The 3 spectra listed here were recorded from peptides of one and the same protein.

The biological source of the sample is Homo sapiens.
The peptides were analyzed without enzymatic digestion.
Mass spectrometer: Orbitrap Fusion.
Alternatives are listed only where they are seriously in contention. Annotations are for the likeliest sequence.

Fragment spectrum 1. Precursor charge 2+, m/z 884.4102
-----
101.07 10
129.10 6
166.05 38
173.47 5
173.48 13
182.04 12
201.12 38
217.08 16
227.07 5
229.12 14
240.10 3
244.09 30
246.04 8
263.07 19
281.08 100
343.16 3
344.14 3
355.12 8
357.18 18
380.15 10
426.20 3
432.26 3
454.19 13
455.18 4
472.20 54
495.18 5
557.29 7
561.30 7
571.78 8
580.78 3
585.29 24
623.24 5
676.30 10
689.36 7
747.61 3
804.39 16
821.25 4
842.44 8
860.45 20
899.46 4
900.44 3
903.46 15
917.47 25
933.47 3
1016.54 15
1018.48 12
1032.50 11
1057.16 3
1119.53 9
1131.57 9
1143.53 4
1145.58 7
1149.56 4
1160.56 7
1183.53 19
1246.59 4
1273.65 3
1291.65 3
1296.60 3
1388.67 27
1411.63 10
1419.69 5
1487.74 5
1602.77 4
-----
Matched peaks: y1 +M[Oxidation] = 166.05; y2 +D = 281.08; y3 +V = 380.15; y4 +D = 495.18; y5 +Q = 623.24; y10 = 1183.53; y12 +DL = 1411.63; b2 +DI = 229.12; b3 +Q = 357.18; b4 +D = 472.20; b5 +L = 585.29; b7 +KF = 860.45; b8 +G = 917.47; b9 +V = 1016.54; b10 +E = 1145.58; b11 +Q = 1273.65; b12 +D = 1388.67; b13 +V = 1487.74; b14 +D = 1602.77; y2-CH4SO = 217.08; y2-H2O = 263.07; y10-CH4SO = 1119.53; b4-H2O = 454.19; b4-NH3 = 455.18; b7-H2O = 842.44; b8-H2O = 899.46; b8-NH3 = 900.44; a2 = 201.12; a5 = 557.29; QD internal = 244.09; QDV internal = 343.16; KFGV internal = 432.26; imm(Q) = 101.07
Top candidate: DIQDLKFGVEQDVDM[Oxidation]
Chance of being right: 99%

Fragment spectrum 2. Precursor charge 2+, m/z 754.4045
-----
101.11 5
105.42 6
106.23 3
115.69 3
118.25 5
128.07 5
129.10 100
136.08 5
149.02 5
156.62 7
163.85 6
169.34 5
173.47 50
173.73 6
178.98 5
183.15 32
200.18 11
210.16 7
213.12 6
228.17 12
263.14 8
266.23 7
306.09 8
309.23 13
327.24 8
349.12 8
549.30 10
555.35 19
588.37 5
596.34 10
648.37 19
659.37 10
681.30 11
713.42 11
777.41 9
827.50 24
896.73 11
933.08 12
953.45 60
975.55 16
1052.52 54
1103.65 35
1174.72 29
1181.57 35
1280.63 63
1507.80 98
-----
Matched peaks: y3 +DDG = 306.09; y6 +IYV = 681.30; y9 +GSK = 953.45; y10 +V = 1052.52; y11 +E = 1181.57; y12 +V = 1280.63; b2 +KV = 228.17; b3 +V = 327.24; b5 +EV = 555.35; b8 +GSK = 827.50; b10 +IY = 1103.65; b12 2+ +VD = 659.37; b2-H2O = 210.16; b3-H2O = 309.23; a1 = 101.11; a2 = 200.18; precursor = 1507.80; YV internal = 263.14; imm(Y) = 136.08
Top candidate: KVVEVGSKIYVDDG
Chance of being right: 99%

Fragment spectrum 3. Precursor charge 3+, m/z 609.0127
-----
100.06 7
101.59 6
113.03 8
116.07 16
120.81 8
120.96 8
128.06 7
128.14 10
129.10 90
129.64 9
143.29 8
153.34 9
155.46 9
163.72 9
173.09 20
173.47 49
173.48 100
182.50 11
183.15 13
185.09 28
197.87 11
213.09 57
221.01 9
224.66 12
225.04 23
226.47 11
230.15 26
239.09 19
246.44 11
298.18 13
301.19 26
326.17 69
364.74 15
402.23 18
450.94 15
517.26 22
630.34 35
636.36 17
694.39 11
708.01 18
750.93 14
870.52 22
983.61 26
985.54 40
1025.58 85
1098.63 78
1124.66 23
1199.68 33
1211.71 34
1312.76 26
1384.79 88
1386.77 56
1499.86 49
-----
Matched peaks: y1 +P = 116.07; y2 +G = 173.09; y3 +K = 301.19; y4 +T = 402.23; y5 +D = 517.26; y6 +L = 630.34; y13 = 1386.77; y14 +L = 1499.86; b2 +DP = 213.09; b3 +I = 326.17; b9 = 1025.58; a2 = 185.09; a3 = 298.18
Top candidate: DPILYRPVAVALDTKGP
Chance of being right: 99%

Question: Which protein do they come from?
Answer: Pyruvate kinase PKM (PKM, P14618).

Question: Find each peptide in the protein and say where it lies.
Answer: DPILYRPVAVALDTKGP (101-117), KVVEVGSKIYVDDG (166-179), DIQDLKFGVEQDVDM (225-239).

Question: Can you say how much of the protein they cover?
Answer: Sequence coverage is 9% (46 of 531 residues).